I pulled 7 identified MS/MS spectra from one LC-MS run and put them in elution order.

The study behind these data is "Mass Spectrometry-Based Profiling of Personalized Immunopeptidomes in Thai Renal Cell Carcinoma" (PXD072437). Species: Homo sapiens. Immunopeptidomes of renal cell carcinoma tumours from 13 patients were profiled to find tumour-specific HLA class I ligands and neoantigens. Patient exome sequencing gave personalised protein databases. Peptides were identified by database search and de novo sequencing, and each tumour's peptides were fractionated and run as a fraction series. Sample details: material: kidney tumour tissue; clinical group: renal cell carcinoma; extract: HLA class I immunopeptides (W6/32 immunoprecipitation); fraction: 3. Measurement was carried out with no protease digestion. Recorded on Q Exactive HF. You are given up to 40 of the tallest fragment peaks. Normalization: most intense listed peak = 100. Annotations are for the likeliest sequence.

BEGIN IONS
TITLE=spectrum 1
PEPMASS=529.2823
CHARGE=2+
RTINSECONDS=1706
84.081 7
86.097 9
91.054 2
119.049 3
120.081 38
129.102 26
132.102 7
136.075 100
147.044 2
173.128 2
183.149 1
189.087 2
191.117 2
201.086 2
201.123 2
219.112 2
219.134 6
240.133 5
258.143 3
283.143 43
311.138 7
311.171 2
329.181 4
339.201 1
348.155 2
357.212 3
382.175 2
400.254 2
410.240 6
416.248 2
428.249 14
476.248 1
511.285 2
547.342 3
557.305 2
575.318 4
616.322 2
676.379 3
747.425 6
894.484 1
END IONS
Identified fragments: 84.081 = imm K-NH3; 86.097 = imm L/I; 120.081 = imm F; 132.102 = y_1; 136.075 = imm Y; 189.087 = TS internal; 191.117 = FA-CO internal; 201.086 = AE internal; 201.123 = y_2-H2O; 219.112 = FA internal; 219.134 = y_2; 240.133 = EK-H2O internal; 258.143 = EK internal; 283.143 = a_2; 311.138 = b_2; 311.171 = AEK-H2O internal; 329.181 = AEK internal; 339.201 = EKV-H2O internal; 348.155 = FAE internal; 357.212 = EKV internal; 382.175 = b_3; 416.248 = KVTS internal; 428.249 = AEKV internal; 476.248 = FAEK internal; 547.342 = y_5; 676.379 = y_6; 747.425 = y_7; 894.484 = y_8
Possible peptides:
* YFAEKVTSL (99%)
Modified residues: none; Monoisotopic mass: 1056.5492 Da; Precursor mass error: +0.8 ppm; Share of listed intensity explained: 84%

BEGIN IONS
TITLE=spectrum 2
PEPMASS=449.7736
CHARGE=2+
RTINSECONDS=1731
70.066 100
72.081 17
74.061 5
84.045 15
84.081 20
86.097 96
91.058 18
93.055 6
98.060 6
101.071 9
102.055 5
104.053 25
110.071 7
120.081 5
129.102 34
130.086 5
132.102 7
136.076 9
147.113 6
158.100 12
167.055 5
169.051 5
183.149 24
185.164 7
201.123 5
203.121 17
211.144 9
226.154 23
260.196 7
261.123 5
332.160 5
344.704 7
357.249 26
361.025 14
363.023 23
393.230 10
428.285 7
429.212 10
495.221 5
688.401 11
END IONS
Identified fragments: 70.066 = imm P; 84.081 = imm K-NH3; 86.097 = imm L/I; 132.102 = y_1; 136.076 = imm Y; 183.149 = a_2; 211.144 = b_2; 226.154 = PK internal; 260.196 = y_2; 261.123 = PY internal; 332.160 = PYA internal; 344.704 = y_6++; 357.249 = y_3; 393.230 = y_7++; 428.285 = y_4; 429.212 = PPYA internal; 688.401 = y_6
Possible peptides:
* LPPYAPKL (99%)
Modified residues: none; Monoisotopic mass: 897.5324 Da; Precursor mass error: +0.3 ppm; Share of listed intensity explained: 59%

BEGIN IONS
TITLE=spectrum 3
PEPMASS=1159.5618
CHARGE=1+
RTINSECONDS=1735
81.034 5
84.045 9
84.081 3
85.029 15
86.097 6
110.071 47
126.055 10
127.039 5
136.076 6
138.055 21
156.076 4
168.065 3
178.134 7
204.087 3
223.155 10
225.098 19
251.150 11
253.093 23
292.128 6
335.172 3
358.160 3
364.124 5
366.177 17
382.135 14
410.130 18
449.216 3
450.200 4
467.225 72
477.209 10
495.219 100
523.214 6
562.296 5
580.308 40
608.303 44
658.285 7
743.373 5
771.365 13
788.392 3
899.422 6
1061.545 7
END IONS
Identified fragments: 84.045 = imm E-H2O; 86.097 = imm L/I; 110.071 = imm H; 136.076 = imm Y; 358.160 = b_3; 364.124 = EDH-H2O internal; 366.177 = DHI internal; 382.135 = EDH internal; 467.225 = a_4; 477.209 = b_4-H2O; 495.219 = b_4; 580.308 = a_5; 608.303 = b_5; 743.373 = a_6; 771.365 = b_6; 899.422 = b_7
Possible peptides:
* IEDHIYQEL (99%)
Modified residues: none; Monoisotopic mass: 1158.5557 Da; Precursor mass error: -1.0 ppm; Share of listed intensity explained: 66%

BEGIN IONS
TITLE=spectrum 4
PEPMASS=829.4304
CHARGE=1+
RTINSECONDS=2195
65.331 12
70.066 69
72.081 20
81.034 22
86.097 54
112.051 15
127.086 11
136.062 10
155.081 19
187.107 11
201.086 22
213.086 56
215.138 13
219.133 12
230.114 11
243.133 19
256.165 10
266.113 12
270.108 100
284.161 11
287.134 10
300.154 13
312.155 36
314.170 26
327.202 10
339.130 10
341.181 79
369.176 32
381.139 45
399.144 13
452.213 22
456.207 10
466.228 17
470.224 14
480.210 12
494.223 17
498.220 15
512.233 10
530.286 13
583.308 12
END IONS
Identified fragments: 70.066 = imm P; 72.081 = imm V; 86.097 = imm L/I; 215.138 = a_2; 219.133 = y_2; 243.133 = b_2; 270.108 = GPD internal; 300.154 = b_3; 312.155 = PDV internal; 369.176 = GPDV internal; 494.223 = b_5-H2O; 512.233 = b_5; 530.286 = y_5
Possible peptides:
* LEGPDVSL (98%)
Modified residues: none; Monoisotopic mass: 828.4229 Da; Precursor mass error: +0.3 ppm; Share of listed intensity explained: 44%

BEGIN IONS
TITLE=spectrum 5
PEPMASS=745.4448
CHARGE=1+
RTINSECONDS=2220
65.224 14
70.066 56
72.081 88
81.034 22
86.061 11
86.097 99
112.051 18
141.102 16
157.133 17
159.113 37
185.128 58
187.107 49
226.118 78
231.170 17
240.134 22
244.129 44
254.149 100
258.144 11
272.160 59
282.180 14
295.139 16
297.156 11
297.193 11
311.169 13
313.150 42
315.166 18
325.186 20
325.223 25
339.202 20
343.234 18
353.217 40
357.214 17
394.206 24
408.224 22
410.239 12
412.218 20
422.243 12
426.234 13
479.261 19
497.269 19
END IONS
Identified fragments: 72.081 = imm V; 86.097 = imm L/I; 157.133 = a_2; 185.128 = b_2; 226.118 = SVG-H2O internal; 231.170 = y_2; 240.134 = ASV-H2O internal; 244.129 = SVG internal; 258.144 = ASV internal; 272.160 = b_3; 315.166 = ASVG internal; 353.217 = b_4-H2O; 357.214 = y_4-H2O; 410.239 = b_5-H2O; 497.269 = b_6-H2O
Possible peptides:
* LASVGSVL (90%)
Modified residues: none; Monoisotopic mass: 744.4382 Da; Precursor mass error: -0.8 ppm; Share of listed intensity explained: 49%

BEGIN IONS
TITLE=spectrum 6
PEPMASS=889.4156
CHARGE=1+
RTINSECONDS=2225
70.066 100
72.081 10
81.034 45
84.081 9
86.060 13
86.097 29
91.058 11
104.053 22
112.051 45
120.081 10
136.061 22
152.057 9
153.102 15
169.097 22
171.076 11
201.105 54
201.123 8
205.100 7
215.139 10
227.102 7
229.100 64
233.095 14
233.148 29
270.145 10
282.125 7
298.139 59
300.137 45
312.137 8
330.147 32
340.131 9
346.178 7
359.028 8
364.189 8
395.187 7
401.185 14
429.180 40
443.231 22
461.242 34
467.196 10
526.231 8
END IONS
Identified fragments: 70.066 = imm P; 86.097 = imm L/I; 104.053 = imm M; 169.097 = PA internal; 201.105 = a_2; 205.100 = MT-CO internal; 215.139 = y_2-H2O; 227.102 = EP internal; 229.100 = b_2; 233.095 = MT internal; 233.148 = y_2; 298.139 = PAE internal; 300.137 = b_3; 312.137 = PMT-H2O internal; 330.147 = PMT internal; 346.178 = y_3-H2O; 364.189 = y_3; 401.185 = a_4; 429.180 = b_4; 443.231 = y_4-H2O; 461.242 = y_4; 526.231 = b_5
Possible peptides:
* MPAEPMTI (99%)
Modified residues: none; Monoisotopic mass: 888.4085 Da; Precursor mass error: -0.2 ppm; Share of listed intensity explained: 71%

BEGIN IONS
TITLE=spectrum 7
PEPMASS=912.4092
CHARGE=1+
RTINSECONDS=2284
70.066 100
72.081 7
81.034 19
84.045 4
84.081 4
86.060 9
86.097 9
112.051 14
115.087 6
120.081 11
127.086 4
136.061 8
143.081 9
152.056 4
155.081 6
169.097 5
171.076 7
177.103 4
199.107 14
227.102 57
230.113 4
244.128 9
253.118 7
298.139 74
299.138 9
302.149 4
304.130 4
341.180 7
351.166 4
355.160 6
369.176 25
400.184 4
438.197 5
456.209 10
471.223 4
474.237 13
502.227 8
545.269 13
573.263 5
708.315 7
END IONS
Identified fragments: 70.066 = imm P; 84.045 = imm E-H2O; 120.081 = imm F; 177.103 = a_2; 230.113 = AAS internal; 253.118 = y_2; 298.139 = PEA internal; 302.149 = b_3; 369.176 = PEAA internal; 456.209 = PEAAS internal; 502.227 = b_5; 545.269 = a_6; 573.263 = b_6; 708.315 = y_7
Possible peptides:
* GFPEAASSF (99%)
Modified residues: none; Monoisotopic mass: 911.4025 Da; Precursor mass error: -0.6 ppm; Share of listed intensity explained: 53%